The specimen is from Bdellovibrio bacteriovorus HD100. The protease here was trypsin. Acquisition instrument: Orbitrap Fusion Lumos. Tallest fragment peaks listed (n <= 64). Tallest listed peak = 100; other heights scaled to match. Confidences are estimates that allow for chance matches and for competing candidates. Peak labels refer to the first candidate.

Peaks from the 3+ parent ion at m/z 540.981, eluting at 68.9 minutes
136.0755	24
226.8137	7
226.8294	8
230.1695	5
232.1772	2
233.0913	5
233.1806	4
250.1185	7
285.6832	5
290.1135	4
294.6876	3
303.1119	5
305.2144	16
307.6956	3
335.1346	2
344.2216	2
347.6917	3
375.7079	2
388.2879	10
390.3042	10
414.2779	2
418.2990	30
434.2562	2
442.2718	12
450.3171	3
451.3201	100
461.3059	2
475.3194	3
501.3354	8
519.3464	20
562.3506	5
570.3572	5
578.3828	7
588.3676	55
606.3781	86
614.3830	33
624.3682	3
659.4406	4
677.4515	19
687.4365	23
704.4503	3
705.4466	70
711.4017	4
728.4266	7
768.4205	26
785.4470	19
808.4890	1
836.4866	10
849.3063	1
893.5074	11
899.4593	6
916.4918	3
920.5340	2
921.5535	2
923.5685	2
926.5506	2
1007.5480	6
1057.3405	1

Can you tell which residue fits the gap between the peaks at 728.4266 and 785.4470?
The peaks are 57.0204 apart, matching glycine (G) with residue mass 57.0215.

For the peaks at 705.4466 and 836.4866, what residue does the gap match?
A difference of 131.0400 is observed; it matches methionine (M), residue mass 131.0405.

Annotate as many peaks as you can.
y1 +K[TMTpro] = 451.3201, y2 +Y = 614.3830, y2²⁺ = 307.6956, y3 +N = 728.4266, y4 +G = 785.4470, y5 +M = 916.4918, b1 +[TMTpro]-I = 418.2990, b2 +T = 519.3464, b3 +S = 606.3781, b4 +V = 705.4466, b5 +M = 836.4866, b6 +G = 893.5074, b7 +N = 1007.5480, y3-NH3 = 711.4017, y4-NH3 = 768.4205, y5-NH3 = 899.4593, b2-H2O = 501.3354, b3-H2O = 588.3676, b4-H2O = 687.4365, a1 = 390.3042, a3 = 578.3828, a4 = 677.4515, a5 = 808.4890, internal MGN = 303.1119, internal GNY = 335.1346, immonium Y = 136.0755, intact tag = 305.2144

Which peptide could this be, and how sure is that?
{"[TMTpro]-ITSVMGNYK[TMTpro]": 0.99}

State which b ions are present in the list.
b1, b2, b3, b4, b5, b6 and b7.